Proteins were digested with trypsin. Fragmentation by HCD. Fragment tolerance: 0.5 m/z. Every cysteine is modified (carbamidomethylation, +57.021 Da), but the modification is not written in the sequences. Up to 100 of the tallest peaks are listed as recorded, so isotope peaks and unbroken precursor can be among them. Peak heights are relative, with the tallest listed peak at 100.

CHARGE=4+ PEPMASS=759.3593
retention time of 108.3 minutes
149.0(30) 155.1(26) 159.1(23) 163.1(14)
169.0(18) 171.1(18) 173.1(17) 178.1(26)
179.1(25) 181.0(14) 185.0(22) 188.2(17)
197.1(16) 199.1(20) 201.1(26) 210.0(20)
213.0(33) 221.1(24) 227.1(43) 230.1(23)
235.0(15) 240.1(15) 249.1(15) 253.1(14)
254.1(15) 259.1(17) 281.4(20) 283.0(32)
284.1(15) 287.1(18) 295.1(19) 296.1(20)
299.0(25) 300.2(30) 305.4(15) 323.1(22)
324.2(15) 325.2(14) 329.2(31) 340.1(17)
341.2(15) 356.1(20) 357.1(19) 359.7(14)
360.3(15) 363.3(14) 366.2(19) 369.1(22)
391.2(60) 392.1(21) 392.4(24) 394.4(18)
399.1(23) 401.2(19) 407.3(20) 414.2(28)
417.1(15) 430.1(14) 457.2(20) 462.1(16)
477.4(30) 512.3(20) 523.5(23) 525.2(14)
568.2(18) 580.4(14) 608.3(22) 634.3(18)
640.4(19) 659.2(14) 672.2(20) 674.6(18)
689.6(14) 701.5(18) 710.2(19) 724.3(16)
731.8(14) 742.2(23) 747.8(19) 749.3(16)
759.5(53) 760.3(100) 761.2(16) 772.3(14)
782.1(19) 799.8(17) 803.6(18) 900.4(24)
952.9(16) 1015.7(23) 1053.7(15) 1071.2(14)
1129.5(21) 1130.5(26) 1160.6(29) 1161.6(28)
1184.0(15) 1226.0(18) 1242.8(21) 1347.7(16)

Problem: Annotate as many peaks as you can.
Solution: 185.0 -> a2 | 213.0 -> b2 | 399.1 -> b4 | 477.4 -> y5 | 512.3 -> b5 | 608.3 -> y6 | 659.2 -> b6 | 747.8 -> y14++ | 772.3 -> b7 | 900.4 -> b8 | 1129.5 -> b10 | 1160.6 -> y11

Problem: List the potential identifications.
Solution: DPEGLFLQDNIVAEFSVDENGHMSATAK (prob. 0.99)

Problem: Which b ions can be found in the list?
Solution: b2, b4, b5, b6, b7, b8 and b10.